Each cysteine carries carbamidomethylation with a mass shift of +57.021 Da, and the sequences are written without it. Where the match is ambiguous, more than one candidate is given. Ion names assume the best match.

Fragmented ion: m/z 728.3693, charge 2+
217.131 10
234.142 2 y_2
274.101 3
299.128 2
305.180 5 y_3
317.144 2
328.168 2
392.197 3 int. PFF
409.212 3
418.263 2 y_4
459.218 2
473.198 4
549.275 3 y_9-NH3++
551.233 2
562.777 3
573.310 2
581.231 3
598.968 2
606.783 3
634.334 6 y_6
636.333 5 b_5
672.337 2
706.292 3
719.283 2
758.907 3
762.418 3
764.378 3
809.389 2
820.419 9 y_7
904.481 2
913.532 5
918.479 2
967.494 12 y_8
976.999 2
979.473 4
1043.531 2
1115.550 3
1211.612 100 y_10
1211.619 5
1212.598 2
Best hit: IMPFFWSEIASK
How sure: 99%
Calculated mass: 1454.7268 Da
Intensity explained: 62%
Backbone bonds with an ion: 7 of 11

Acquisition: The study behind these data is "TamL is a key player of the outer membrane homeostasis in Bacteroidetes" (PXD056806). Organism(s): Flavobacterium johnsoniae. Sample details: medium: CYE medium. Peptides were produced with trypsin as the protease. Instrument | timsTOF Pro.